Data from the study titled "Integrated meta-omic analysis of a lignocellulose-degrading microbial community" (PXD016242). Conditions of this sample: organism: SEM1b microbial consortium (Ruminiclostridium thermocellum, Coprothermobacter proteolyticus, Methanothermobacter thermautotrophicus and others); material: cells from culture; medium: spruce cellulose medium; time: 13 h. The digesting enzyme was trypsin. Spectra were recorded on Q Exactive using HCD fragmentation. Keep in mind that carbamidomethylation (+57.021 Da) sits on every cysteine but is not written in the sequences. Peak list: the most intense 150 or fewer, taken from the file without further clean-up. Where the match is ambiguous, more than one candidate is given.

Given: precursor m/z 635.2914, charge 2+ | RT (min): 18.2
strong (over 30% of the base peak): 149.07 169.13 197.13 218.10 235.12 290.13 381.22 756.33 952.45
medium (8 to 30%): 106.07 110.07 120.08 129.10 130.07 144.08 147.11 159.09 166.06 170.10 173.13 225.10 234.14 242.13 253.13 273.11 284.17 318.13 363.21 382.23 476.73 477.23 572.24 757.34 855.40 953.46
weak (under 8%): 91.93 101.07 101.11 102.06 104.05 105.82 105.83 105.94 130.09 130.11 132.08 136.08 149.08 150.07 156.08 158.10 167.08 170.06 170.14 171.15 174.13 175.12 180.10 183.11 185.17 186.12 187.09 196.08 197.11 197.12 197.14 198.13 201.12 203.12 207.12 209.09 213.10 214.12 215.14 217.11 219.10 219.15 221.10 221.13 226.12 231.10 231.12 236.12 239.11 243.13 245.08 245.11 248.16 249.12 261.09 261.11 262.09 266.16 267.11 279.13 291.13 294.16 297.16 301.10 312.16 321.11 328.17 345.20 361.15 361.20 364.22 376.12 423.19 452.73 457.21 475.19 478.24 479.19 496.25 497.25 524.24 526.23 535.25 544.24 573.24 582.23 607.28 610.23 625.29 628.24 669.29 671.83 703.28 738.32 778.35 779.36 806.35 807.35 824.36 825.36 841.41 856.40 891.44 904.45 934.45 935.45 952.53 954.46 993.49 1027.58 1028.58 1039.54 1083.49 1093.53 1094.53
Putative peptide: WMPVMEDPHK
Estimated confidence: near certain
Modifications: none
Molecular formula: C57H84N14O15S2
Calculated mass: 1268.5682 Da
Mass error: +0.0 ppm
Intensity explained: 48%
Bonds covered: 9 of 9
Source protein: Alanine--glyoxylate aminotransferase 1 (COPRO5265_1352, B5Y5X4)
Location: 228-237
Observed mass: 1268.568 Da
Stretches of unproven order: none
Matched peaks:
Imm-K: 101.11
Imm-E: 102.06
Imm-M: 104.05
Imm-H: 110.07
y1-H2O: 129.10
y1-NH3: 130.09
y1-H2O M+1: 130.11
y1: 147.11
Imm-W: 159.09
y2-H2O: 266.16
y2: 284.17
a2: 290.13
a2 M+1: 291.13
b2: 318.13
MPV internal: 328.17
y3-H2O: 363.21
y3-H2O M+1: 364.22
MED internal: 376.12
y3: 381.22
y3 M+1: 382.23
PVME internal: 457.21
VMED internal: 475.19
y8++: 476.73
y8++ M+1: 477.23
y4-H2O: 478.24
EDPH internal: 479.19
y4: 496.25
y4 M+1: 497.25
PVMED internal: 572.24
PVMED internal M+1: 573.24
y5-H2O: 607.28
y5: 625.29
PVMEDP internal: 669.29
y6-H2O: 738.32
y6: 756.33
y6 M+1: 757.34
y7: 855.40
y7 M+1: 856.40
y8-H2O: 934.45
y8-H2O M+1: 935.45
y8: 952.45
y8 M+1: 953.46
y8 M+2: 954.46
y9: 1083.49